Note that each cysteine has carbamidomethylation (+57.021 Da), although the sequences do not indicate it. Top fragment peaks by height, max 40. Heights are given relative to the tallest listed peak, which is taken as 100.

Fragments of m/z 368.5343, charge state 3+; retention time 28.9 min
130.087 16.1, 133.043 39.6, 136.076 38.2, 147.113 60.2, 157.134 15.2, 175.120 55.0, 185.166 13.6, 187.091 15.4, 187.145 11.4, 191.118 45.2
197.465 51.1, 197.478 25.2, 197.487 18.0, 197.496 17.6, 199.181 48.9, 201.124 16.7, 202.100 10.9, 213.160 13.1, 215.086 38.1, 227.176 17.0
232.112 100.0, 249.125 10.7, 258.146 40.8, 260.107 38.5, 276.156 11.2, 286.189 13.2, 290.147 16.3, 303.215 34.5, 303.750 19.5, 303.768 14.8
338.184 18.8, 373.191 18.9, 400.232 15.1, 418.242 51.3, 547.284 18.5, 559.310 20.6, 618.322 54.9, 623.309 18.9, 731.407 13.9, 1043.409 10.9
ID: CVLLAEN[Deamidated]RK
P(correct): 0.98
Other contenders: none in contention
Mods: deamidation on N7 | Elemental formula: C46H82N14O15S | Error: +0.5 ppm | Bond coverage: 7 of 8 | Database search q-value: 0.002 | Protein match: Plasminogen (PLG, A0A9L0SQ87) | Location: 140-148 | Taxon: Equus caballus | Precursor neutral mass: 1102.581 Da | Order taken from the database: C1-V2
Assignments:
ion	m/z
y1	147.113
y2	303.215
y3	418.242
y4	547.284
y5	618.322
y6	731.407
b2	260.107
b3	373.191
y1-NH3	130.087
y2-NH3	286.189
y3-H2O	400.232
a1	133.043
a2	232.112
internal VL-CO	185.166
internal LL-CO	199.181
internal VL	213.160
internal LL	227.176

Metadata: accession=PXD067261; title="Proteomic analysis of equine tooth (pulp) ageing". The sample was sourced from Equus caballus. Recorded for this sample: material: dental pulp of cheek tooth; extract: guanidine hydrochloride extract. Digestion protease: trypsin. The instrument in this experiment was Q Exactive HF.